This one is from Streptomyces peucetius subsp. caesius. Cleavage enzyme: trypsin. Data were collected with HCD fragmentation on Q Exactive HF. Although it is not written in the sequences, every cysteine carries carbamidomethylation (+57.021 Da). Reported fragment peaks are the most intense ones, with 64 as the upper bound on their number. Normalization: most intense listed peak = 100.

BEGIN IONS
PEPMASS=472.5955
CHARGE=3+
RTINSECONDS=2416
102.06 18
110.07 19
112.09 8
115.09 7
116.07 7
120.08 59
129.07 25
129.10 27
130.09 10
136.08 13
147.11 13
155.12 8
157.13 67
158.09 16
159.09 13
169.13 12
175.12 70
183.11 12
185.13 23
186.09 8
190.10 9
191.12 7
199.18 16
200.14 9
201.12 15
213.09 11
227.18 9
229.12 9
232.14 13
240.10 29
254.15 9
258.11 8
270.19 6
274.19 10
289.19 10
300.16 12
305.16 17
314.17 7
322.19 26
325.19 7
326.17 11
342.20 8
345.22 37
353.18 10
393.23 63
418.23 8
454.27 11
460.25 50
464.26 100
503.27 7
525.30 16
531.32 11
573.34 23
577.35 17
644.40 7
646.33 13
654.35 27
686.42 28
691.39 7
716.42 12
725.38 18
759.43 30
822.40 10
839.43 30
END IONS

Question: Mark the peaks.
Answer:
  102.06 imm. E
  112.09 imm. R-NH3
  120.08 imm. F
  157.13 IA-CO internal
  158.09 y(1)-NH3
  175.12 y(1)
  185.13 IA internal
  186.09 AN internal
  201.12 DI-CO internal
  213.09 PD internal
  229.12 DI internal
  254.15 b(5)-H2O^2+
  300.16 DIA internal
  305.16 y(2)-NH3
  314.17 IAE internal
  322.19 y(2)
  326.17 PDI internal
  393.23 y(3)
  454.27 b(4)
  464.26 y(4)
  503.27 b(10)-H2O^2+
  525.30 b(5)
  577.35 y(5)
  654.35 b(6)
  691.39 y(6)
  725.38 b(7)
  822.40 b(8)-NH3
  839.43 b(8)

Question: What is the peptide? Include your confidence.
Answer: KPDIAEANIAAFR (99%)

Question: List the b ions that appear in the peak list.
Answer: b4, b5, b6, b7 and b8.

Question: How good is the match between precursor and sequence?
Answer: The deviation from the calculated m/z of 472.5929 is +5.5 ppm.

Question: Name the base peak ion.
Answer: m/z 464.26: y(4), the last 4 residues (AAFR), charge 1+.

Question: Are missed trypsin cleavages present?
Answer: There are none.